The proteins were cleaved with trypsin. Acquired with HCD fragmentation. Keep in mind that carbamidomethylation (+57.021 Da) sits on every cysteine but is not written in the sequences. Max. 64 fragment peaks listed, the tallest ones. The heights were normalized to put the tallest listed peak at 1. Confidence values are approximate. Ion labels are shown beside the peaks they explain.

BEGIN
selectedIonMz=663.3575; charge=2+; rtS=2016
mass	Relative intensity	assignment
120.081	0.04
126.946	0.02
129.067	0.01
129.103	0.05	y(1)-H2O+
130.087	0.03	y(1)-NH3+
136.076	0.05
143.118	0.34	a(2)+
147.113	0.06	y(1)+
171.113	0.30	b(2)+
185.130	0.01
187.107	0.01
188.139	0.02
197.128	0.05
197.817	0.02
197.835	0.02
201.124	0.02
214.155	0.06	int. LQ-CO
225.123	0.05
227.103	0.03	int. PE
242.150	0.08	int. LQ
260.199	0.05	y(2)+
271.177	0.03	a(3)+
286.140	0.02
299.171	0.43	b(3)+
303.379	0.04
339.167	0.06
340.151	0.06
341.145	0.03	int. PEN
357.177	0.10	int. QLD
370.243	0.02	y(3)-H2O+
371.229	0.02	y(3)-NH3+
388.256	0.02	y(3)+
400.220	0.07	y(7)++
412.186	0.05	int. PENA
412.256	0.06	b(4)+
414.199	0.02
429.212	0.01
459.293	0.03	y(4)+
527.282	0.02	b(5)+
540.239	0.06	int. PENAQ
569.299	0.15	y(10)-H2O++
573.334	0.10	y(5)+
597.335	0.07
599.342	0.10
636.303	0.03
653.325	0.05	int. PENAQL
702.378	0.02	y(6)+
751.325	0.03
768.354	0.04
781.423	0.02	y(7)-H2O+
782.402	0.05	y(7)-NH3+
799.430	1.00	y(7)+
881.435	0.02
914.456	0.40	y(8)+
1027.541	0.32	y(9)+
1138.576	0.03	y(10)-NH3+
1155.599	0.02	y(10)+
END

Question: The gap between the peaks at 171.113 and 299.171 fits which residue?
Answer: The gap comes to 128.058. The residue that fits is glutamine (Q), residue mass 128.059.

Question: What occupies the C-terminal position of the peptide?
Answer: Lysine, symbol K.

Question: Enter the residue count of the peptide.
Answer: Number of residues: 12.

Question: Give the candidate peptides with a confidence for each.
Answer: GLQLDPENAQLK
Reliability: 0.99
Not ruled out: none found

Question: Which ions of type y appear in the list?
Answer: y1, y2, y3, y4, y5, y6, y7, y8, y9 and y10.

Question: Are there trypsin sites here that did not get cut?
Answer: None present.

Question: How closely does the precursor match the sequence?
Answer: m/z (calc) = 663.3566; error = +1.3 ppm.

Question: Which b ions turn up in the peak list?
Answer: b2, b3, b4 and b5.